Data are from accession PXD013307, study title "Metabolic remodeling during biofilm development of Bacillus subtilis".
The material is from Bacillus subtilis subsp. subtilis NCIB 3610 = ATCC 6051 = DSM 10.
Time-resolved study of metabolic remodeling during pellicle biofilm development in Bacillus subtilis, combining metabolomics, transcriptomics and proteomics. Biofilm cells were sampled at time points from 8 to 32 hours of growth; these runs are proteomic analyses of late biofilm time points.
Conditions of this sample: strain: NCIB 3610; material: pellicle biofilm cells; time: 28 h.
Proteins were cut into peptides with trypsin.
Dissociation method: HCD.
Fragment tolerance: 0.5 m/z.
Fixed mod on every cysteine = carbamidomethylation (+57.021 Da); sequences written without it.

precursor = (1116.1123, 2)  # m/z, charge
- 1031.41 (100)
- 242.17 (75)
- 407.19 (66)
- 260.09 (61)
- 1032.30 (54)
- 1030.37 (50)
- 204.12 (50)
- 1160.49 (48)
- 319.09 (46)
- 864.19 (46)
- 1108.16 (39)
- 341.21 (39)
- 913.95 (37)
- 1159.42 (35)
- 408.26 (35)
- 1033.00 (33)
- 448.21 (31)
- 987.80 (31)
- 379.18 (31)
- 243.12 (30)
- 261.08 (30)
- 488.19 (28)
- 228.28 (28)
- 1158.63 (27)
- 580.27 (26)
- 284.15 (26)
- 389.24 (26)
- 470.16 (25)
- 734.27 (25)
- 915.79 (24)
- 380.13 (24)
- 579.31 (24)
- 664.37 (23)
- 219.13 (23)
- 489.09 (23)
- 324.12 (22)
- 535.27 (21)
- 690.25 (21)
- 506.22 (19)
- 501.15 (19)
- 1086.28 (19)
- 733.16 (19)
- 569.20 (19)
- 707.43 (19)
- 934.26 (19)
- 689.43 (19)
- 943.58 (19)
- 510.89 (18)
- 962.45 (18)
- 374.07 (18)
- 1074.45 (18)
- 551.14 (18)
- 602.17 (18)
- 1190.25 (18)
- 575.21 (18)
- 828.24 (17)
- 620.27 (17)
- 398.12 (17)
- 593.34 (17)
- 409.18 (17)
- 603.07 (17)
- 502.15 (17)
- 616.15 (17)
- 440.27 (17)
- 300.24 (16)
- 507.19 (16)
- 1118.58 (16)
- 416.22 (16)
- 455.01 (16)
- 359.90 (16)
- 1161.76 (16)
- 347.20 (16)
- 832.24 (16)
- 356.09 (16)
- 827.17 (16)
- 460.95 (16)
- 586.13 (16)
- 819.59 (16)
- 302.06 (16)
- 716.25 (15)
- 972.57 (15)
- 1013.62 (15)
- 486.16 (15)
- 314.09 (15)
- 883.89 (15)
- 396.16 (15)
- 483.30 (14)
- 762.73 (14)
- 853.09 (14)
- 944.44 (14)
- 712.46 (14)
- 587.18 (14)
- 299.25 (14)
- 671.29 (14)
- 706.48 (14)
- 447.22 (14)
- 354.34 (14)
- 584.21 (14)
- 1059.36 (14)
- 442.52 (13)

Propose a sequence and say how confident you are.
TSAFVGGLLNIKPLLQMEDGK (prob. 99%)

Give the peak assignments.
204.12 y2, 242.17 b3-H2O, 260.09 b3, 319.09 y3, 379.18 a4, 389.24 b4-H2O, 407.19 b4, 448.21 y4, 488.19 b5-H2O, 506.22 b5, 535.27 a6, 579.31 y5, 620.27 b7, 690.25 y6-NH3, 707.43 y6, 1030.37 y9, 1158.63 y10

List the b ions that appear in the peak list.
b3, b4, b5 and b7.

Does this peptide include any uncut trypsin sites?
Missed cleavages: none.

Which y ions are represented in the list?
y2, y3, y4, y5, y6, y9 and y10.